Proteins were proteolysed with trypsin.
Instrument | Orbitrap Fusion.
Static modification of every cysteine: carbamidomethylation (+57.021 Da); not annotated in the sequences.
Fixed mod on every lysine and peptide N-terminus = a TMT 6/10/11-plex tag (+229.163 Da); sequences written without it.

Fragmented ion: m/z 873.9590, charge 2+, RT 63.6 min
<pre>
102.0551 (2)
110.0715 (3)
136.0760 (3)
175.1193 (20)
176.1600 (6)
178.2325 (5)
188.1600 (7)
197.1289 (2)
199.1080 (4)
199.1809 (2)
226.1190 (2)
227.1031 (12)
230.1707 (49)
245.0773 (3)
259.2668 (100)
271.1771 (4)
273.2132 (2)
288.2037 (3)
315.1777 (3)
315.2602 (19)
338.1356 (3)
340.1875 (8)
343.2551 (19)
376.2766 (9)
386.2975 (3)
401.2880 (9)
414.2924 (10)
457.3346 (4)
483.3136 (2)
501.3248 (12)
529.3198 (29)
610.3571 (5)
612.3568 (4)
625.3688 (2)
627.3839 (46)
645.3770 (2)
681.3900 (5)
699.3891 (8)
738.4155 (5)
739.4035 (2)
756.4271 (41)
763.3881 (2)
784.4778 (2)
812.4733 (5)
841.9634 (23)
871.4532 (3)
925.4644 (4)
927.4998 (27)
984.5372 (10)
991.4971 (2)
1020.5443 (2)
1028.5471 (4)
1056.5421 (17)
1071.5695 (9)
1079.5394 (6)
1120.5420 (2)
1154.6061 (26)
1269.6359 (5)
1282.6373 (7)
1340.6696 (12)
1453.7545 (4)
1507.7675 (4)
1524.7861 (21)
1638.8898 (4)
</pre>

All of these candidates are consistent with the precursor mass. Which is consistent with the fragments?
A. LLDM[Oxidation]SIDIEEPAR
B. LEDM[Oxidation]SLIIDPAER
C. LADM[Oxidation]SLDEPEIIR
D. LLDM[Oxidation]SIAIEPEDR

Result: C, LADM[Oxidation]SLDEPEIIR.

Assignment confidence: almost certain, 99%
Peak labels: 102.0551 -> immonium E | 175.1193 -> y1 | 230.1707 -> intact tag | 271.1771 -> y2-NH3 | 288.2037 -> y2 | 315.2602 -> a1 | 340.1875 -> int. PEI | 343.2551 -> b1 | 386.2975 -> a2 | 401.2880 -> y3 | 414.2924 -> b2 | 501.3248 -> a3 | 529.3198 -> b3 | 610.3571 -> y5-NH3 | 612.3568 -> b4-CH4SO | 627.3839 -> y5 | 699.3891 -> b5-CH4SO | 738.4155 -> y6-H2O | 739.4035 -> y6-NH3 | 756.4271 -> y6 | 763.3881 -> b5 | 812.4733 -> b6-CH4SO | 841.9634 -> parent-CH4SO++ | 871.4532 -> y7 | 927.4998 -> b7-CH4SO | 984.5372 -> y8 | 991.4971 -> b7 | 1056.5421 -> b8-CH4SO | 1071.5695 -> y9 | 1120.5420 -> b8 | 1154.6061 -> y10-CH4SO | 1269.6359 -> y11-CH4SO | 1282.6373 -> b10-CH4SO | 1340.6696 -> y12-CH4SO